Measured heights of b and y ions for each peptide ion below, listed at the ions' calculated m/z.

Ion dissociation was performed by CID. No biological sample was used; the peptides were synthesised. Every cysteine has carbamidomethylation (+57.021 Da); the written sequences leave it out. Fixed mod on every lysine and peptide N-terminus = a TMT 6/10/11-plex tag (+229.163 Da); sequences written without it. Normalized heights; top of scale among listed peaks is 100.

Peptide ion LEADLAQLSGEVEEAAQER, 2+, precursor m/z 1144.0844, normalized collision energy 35
1) 1984.007(3) "b17"
2) 1944.915(11) "y18"
3) 1855.949(2) "b16"
4) 1815.872(17) "y17"
5) 1784.911(4) "b15"
6) 1744.835(9) "y16"
7) 1713.874(11) "b14"
8) 1629.808(58) "y15"
9) 1584.832(11) "b13"
10) 1516.724(29) "y14"
11) 1455.789(9) "b12"
12) 1445.687(21) "y13"
13) 1356.721(19) "b11"
14) 1317.628(34) "y12"
15) 1227.678(3) "b10"
16) 1204.544(58) "y11"
17) 1170.657(11) "b9"
18) 1117.512(30) "y10"
19) 1083.625(40) "b8"
20) 1060.491(6) "y9"
21) 972.961(3) "y18 2+"
22) 970.541(48) "b7"
23) 931.448(36) "y8"
24) 842.482(38) "b6"
25) 832.380(13) "y7"
26) 815.408(3) "y15 2+"
27) 771.445(32) "b5"
28) 758.866(1) "y14 2+"
29) 703.337(18) "y6"
30) 659.318(19) "y12 2+"
31) 658.361(100) "b4"
32) 574.294(18) "y5"
33) 543.334(12) "b3"
34) 503.257(4) "y4"
35) 472.297(19) "b2"
36) 432.220(1) "y3"
37) 343.254(7) "b1"

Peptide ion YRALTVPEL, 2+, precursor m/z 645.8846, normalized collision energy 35
1) 1159.667(3) "b8"
2) 933.572(100) "b6"
3) 898.536(14) "y8"
4) 834.503(14) "b5"
5) 733.456(5) "b4"
6) 620.372(2) "b3"
7) 580.337(90) "b8 2+"
8) 558.313(5) "y5"
9) 549.335(3) "b2"
10) 515.816(21) "b7 2+"
11) 467.290(36) "b6 2+"
12) 457.266(5) "y4"
13) 449.771(2) "y8 2+"
14) 417.755(14) "b5 2+"
15) 393.234(2) "b1"
16) 367.232(3) "b4 2+"
17) 358.197(50) "y3"
18) 261.145(2) "y2"

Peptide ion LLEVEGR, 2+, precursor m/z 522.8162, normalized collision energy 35
1) 870.513(12) "b6"
2) 813.492(100) "b5"
3) 702.378(20) "y6"
4) 684.449(21) "b4"
5) 589.294(6) "y5"
6) 585.381(43) "b3"
7) 460.251(30) "y4"
8) 456.338(12) "b2"
9) 361.183(2) "y3"
10) 343.254(15) "b1"
11) 232.140(69) "y2"
12) 230.629(15) "y4 2+"
13) 175.119(4) "y1"

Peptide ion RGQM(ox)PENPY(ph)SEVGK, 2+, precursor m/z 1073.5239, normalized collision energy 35
1) 1770.772(5) "b13"
2) 1760.776(15) "y13"
3) 1713.750(14) "b12"
4) 1614.682(11) "b11"
5) 1575.696(4) "y11"
6) 1485.640(2) "b10"
7) 1428.661(56) "y10"
8) 1398.607(3) "b9"
9) 1331.608(15) "y9"
10) 1202.566(70) "y8"
11) 1088.523(100) "y7"
12) 1058.525(61) "b7"
13) 991.470(49) "y6"
14) 944.482(85) "b6"
15) 885.890(4) "b13 2+"
16) 880.892(39) "y13 2+"
17) 857.379(3) "b12 2+"
18) 852.381(5) "y12 2+"
19) 815.440(6) "b5"
20) 788.352(18) "y11 2+"
21) 748.440(17) "y5"
22) 743.323(4) "b10 2+"
23) 718.387(51) "b4"
24) 661.408(14) "y4"
25) 571.351(29) "b3"
26) 544.765(2) "y7 2+"
27) 532.366(34) "y3"
28) 443.293(7) "b2"
29) 433.297(33) "y2"
30) 386.271(20) "b1"
31) 376.276(14) "y1"